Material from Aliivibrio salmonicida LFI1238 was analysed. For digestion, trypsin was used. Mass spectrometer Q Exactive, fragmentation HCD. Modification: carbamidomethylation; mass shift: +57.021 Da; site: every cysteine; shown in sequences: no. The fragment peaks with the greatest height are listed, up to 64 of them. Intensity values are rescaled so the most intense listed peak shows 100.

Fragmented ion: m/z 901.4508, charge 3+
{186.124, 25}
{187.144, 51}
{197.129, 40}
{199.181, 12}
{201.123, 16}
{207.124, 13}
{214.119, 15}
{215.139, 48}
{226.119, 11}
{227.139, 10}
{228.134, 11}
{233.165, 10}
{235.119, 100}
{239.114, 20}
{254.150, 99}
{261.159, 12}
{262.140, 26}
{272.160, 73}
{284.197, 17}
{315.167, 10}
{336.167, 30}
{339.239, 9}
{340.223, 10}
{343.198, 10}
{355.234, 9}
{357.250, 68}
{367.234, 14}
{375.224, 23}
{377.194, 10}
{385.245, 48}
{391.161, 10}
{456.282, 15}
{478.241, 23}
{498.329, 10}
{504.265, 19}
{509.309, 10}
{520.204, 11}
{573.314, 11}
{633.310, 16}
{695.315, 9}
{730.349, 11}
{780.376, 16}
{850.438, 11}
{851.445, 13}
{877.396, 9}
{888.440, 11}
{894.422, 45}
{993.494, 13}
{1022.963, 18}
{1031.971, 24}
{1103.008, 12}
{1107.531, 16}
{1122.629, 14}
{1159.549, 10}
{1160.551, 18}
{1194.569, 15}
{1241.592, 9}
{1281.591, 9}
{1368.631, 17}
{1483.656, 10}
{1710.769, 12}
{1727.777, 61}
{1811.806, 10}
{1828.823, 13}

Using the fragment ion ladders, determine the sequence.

Precursor m/z = 901.4508, charge = 3+, neutral mass = 2701.331 Da.

For the y series, read from the C-terminus and start from water plus a proton (19.018):
y2 262.140: +243.122 = maybe D + K, or R + S; order not shown
y3 375.224: +113.084 = L/I
y4 504.265: +129.041 = E
y5 633.310: +129.045 = E
y6 780.376: +147.066 = F
y7 894.422: +114.046 = N
y8 993.494: +99.072 = V
y9 1107.531: +114.037 = N
y10 1194.569: +87.038 = S
y11 1281.591: +87.022 = S
y12 1368.631: +87.040 = S
y13 1483.656: +115.025 = D
y15 1727.777: +244.121 = maybe F + P, or L/I + M; order not shown
y16 1828.823: +101.046 = T
Delta (MH+ - last y): 873.51 = a gap, not read here

b series, read from the N-terminus, starting from a proton (1.007):
b2 215.139: +214.132 = maybe L/I + T; order not shown
b3 272.160: +57.021 = G
b4 385.245: +113.085 = L/I
b5 498.329: +113.084 = L/I

Across the two ladders, b 498.329 to the complement of y 1828.823: 376.19 = a gap, not read here

The steps fix [214.132]GLL[376.19]T[244.121]DSSSNVNFEEL[243.122], where a mass stands for residues that they leave open. Mass does not tell L from I, so L stands for either.

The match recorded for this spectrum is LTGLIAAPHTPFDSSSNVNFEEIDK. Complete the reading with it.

214.132 Da is LT, whose residues add up to 214.132.
376.19 Da is AAPH, whose residues add up to 376.186.
244.121 Da is PF, whose residues add up to 244.121.
243.122 Da is DK, whose residues add up to 243.122.
The peptide's calculated mass is 2701.324 Da.

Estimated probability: 99%
Fragment annotation: 262.140: y2, 375.224: y3, 504.265: y4, 633.310: y5, 780.376: y6, 894.422: y7, 993.494: y8, 1107.531: y9, 1194.569: y10, 1281.591: y11, 1368.631: y12, 1483.656: y13, 1727.777: y15, 1828.823: y16, 1031.971: y18++, 1103.008: y20++, 1159.549: y21++, 215.139: b2, 272.160: b3, 385.245: b4, 498.329: b5, 877.396: y7-NH3, 1811.806: y16-NH3, 1022.963: y18-H2O++, 197.129: b2-H2O, 254.150: b3-H2O, 367.234: b4-H2O, 187.144: a2, 357.250: a4, 186.124: internal NV-CO, 207.124: internal PH-CO, 214.119: internal NV, 235.119: internal PH, 239.114: internal HT, 284.197: internal GLI, 336.167: internal PHT, 355.234: internal GLIA, 377.194: internal AAPH, 391.161: internal NFE, 520.204: internal NFEE, 695.315: internal PHTPFD